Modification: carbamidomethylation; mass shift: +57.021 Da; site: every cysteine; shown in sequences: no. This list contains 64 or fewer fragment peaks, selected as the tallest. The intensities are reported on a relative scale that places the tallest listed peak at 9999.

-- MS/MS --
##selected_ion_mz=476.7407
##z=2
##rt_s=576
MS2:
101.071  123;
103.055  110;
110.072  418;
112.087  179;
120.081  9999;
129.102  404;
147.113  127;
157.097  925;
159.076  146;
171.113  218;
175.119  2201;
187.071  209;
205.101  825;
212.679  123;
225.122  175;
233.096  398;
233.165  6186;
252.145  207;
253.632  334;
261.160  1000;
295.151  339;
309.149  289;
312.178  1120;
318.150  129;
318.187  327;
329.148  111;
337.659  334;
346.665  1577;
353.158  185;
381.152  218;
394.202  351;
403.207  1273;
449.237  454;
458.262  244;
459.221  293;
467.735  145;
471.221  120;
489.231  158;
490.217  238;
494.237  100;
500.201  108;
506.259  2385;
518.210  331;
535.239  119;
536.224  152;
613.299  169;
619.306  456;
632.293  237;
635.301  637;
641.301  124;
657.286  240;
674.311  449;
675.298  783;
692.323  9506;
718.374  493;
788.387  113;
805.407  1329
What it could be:
1. FLGEGHHR: secure, 99%
Modifications: none
Molecular formula: C42H61N15O11
Mass error: -0.7 ppm
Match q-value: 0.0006
Source protein: Secretogranin-1 (CHGB, P05060)
Protein's organism: Homo sapiens
Measured neutral mass: 951.467 Da
Ion assignments: 110.072 Imm-H | 112.087 Imm-R-NH3 | 120.081 Imm-F | 159.076 internal GE-CO | 171.113 internal LG | 175.119 y1 | 187.071 internal GE | 233.165 a2 | 253.632 y4^2 | 261.160 b2 | 295.151 y2-NH3 | 309.149 y5-H2O^2 | 312.178 y2 | 337.659 y6-H2O^2 | 346.665 y6^2 | 381.152 internal GEGH | 394.202 y7-H2O^2 | 403.207 y7^2 | 449.237 y3 | 467.735 prec-H2O^2 | 489.231 y4-NH3 | 506.259 y4 | 635.301 y5 | 641.301 b6 | 674.311 y6-H2O | 675.298 y6-NH3 | 692.323 y6 | 788.387 y7-NH3 | 805.407 y7

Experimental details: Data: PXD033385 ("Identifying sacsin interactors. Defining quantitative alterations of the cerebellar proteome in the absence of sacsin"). Organisms in this study: Homo sapiens and Mus musculus. Sample conditions: strain: SH-SY5Y; material: SH-SY5Y cells differentiated into neurons; genotype: SACS knockout; treatment: anti-sacsin immunoprecipitation; extract: sacsin immunoprecipitation eluate; method: Q Exactive HF. For digestion, trypsin was used. These are HCD spectra.